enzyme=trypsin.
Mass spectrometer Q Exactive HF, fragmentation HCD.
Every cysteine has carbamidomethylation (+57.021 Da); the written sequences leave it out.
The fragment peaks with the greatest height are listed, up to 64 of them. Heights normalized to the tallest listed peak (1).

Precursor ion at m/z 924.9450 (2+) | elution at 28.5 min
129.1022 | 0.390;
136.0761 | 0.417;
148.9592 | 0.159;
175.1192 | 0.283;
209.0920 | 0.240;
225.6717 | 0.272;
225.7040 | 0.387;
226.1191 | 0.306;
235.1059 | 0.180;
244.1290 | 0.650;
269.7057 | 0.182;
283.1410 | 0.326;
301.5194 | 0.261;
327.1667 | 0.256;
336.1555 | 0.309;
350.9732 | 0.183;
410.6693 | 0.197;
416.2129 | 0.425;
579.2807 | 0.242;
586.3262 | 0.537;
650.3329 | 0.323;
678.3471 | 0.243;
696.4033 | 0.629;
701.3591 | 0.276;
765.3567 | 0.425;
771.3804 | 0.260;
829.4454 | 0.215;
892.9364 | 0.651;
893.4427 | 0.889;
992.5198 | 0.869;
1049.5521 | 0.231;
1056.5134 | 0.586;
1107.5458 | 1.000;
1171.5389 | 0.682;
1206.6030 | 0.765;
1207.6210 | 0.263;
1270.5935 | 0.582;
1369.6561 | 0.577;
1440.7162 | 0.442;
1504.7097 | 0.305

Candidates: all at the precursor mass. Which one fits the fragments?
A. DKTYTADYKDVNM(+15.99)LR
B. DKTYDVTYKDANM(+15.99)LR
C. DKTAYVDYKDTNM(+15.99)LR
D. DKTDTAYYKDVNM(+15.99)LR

C: DKTAYVDYKDTNM(+15.99)LR. b and y ions that find a matching peak: 3 for A, 3 for B, 12 for C and 3 for D.

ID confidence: 99%
Annotation: 136.0761 = imm Y, 175.1192 = y1, 226.1191 = b2-H2O, 235.1059 = internal-AY, 244.1290 = b2, 327.1667 = b3-H2O, 336.1555 = internal-TAY, 416.2129 = b4, 579.2807 = b5, 586.3262 = y5-CH4SO, 650.3329 = y5, 678.3471 = b6, 701.3591 = y6-CH4SO, 765.3567 = y6, 893.4427 = y7, 992.5198 = y8-CH4SO, 1056.5134 = y8, 1107.5458 = y9-CH4SO, 1171.5389 = y9, 1206.6030 = y10-CH4SO, 1270.5935 = y10, 1440.7162 = y12-CH4SO, 1504.7097 = y12